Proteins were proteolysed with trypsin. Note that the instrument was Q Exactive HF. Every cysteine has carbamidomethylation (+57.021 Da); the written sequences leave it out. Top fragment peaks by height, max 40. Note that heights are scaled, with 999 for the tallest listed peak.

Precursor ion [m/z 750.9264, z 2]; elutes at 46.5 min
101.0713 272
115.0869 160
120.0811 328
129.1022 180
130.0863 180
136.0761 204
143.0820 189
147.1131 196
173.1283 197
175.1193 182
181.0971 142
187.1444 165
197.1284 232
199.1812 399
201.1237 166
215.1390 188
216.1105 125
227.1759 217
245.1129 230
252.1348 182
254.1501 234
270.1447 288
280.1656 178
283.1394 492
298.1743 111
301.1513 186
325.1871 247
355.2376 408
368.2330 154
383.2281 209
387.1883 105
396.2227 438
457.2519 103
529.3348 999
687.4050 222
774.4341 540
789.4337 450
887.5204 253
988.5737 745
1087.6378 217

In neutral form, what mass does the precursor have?
1499.838 Da, i.e. (m/z − 1.00728) × 2.

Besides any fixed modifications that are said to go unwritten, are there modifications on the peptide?
None.

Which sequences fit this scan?
  AAGTLVTLSSAPTAIK - strong

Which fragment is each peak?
[(529.3348, "y5"), (988.5737, "y10"), (774.4341, "y8"), (283.1394, "b4-H2O"), (396.2227, "b5-H2O"), (270.1447, "internal APT"), (887.5204, "y9"), (197.1284, "internal TL-H2O"), (687.4050, "y7"), (1087.6378, "y11"), (383.2281, "internal PTAI"), (173.1283, "internal VT-CO"), (147.1131, "y1"), (143.0820, "b2"), (215.1390, "internal TL"), (301.1513, "b4"), (252.1348, "internal APT-H2O"), (129.1022, "y1-H2O"), (130.0863, "y1-NH3"), (201.1237, "internal VT"), (187.1444, "internal TL-CO"), (115.0869, "a2")]

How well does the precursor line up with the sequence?
The theoretical value, m/z 750.9352, yields a relative error of -11.8 ppm.

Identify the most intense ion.
The m/z 529.3348 peak is y5, meaning the last 5 residues (PTAIK), charge 1+.

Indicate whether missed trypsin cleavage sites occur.
Missed sites: 0.